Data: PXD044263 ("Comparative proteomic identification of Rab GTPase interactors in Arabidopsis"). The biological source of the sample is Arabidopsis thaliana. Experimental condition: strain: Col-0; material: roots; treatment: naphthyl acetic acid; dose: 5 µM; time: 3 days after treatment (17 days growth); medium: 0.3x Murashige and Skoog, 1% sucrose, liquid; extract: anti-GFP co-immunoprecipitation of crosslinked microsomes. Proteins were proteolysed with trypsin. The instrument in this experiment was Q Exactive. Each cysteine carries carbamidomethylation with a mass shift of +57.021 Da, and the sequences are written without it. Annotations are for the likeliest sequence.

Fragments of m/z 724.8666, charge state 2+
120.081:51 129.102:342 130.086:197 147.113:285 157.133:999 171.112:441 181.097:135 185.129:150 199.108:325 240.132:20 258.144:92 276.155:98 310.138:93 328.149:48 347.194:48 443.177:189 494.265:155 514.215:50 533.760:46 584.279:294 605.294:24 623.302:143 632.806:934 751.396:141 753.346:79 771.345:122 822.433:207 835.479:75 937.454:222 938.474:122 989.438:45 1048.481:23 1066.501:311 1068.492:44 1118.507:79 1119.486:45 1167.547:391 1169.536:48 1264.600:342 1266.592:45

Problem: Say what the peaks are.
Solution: 120.081 -> immonium F; 129.102 -> y1-H2O; 130.086 -> y1-NH3; 147.113 -> y1; 157.133 -> a2; 171.112 -> int PT-CO; 181.097 -> int PT-H2O; 185.129 -> b2; 199.108 -> int PT; 258.144 -> y2-H2O; 276.155 -> y2; 310.138 -> int PTE-H2O; 328.149 -> int PTE; 347.194 -> y3; 443.177 -> int PTED; 494.265 -> y4; 514.215 -> int PTEDA; 533.760 -> y9++; 584.279 -> y10++; 605.294 -> y5-H2O; 623.302 -> y5; 632.806 -> y11++; 751.396 -> y6; 822.433 -> y7; 937.454 -> y8; 1048.481 -> y9-H2O; 1066.501 -> y9; 1167.547 -> y10; 1264.600 -> y11

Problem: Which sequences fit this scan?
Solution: AIPTEDAKEFAEK (99%)

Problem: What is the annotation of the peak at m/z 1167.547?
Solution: m/z 1167.547 corresponds to y10, i.e. the last 10 residues (TEDAKEFAEK), charge 1+.